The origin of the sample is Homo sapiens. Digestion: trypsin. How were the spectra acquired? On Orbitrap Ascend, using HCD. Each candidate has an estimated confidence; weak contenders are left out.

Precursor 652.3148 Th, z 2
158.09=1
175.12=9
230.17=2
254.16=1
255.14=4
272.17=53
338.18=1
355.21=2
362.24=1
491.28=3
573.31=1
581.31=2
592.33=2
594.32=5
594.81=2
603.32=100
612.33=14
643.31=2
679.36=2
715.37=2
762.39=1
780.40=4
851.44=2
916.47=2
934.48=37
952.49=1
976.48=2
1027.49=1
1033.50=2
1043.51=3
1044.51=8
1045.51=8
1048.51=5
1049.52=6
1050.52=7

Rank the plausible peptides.
(+304.21)-GETSTAT(+79.97)PR
Reliability: confident, 99%
Also possible: none close

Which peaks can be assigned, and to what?
158.09,y1-NH3
175.12,y1
254.16,y2-H2O
255.14,y2-NH3
272.17,y2
355.21,y3-H3PO4
362.24,b1
491.28,b2
592.33,b3
603.32,precursor-H3PO4++
643.31,precursor-H2O++
679.36,b4
715.37,y7-H3PO4
762.39,b5-H2O
780.40,b5
851.44,b6
934.48,b7-H3PO4

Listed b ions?
b1, b2, b3, b4, b5 and b6.